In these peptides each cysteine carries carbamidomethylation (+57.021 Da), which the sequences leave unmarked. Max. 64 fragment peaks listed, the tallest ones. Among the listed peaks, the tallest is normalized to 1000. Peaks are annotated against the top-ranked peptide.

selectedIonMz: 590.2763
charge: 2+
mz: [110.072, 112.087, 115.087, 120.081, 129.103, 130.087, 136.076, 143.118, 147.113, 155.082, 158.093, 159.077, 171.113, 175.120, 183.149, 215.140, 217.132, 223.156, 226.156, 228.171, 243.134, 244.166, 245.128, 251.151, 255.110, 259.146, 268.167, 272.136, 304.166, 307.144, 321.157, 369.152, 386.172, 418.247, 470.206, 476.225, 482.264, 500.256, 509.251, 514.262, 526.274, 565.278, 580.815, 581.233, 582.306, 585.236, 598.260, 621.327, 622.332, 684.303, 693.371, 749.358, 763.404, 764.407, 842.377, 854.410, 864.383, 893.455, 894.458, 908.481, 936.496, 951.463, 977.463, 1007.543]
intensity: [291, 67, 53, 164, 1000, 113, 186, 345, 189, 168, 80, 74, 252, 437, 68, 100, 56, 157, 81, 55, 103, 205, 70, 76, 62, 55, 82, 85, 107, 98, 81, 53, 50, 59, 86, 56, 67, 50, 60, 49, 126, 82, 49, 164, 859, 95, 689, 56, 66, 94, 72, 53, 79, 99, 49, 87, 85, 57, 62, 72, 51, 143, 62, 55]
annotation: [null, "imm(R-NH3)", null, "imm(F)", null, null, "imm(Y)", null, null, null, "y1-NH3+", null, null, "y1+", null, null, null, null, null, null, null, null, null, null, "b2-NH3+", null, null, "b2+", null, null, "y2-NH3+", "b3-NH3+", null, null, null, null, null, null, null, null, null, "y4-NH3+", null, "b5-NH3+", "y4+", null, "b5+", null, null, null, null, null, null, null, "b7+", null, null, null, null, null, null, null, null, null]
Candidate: RDNPDPFYR
ID confidence: fairly confident
Formula: C52H74N16O16
Theoretical neutral mass: 1178.5469 Da
Bonds covered: 4 of 8
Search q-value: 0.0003
Source protein: Eukaryotic translation initiation factor 5 (NCU00366, Q7RYU2)
Order not shown by the fragments: R1-D2, N3-D5, P6-F7

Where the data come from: Organism: Neurospora crassa. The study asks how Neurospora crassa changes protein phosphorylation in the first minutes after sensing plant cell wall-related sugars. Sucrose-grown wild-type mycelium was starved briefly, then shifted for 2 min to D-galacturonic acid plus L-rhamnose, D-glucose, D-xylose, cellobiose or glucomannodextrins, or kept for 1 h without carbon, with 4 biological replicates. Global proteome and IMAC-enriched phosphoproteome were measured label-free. Sample details: strain: FGSC 2489; genotype: wild type; medium: Vogel's salts, pre-grown on 2% sucrose; treatment: D-xylose; dose: 2 mM; time: 2 minute. The proteins were cleaved with trypsin. Tandem mass spectra were obtained on Q Exactive.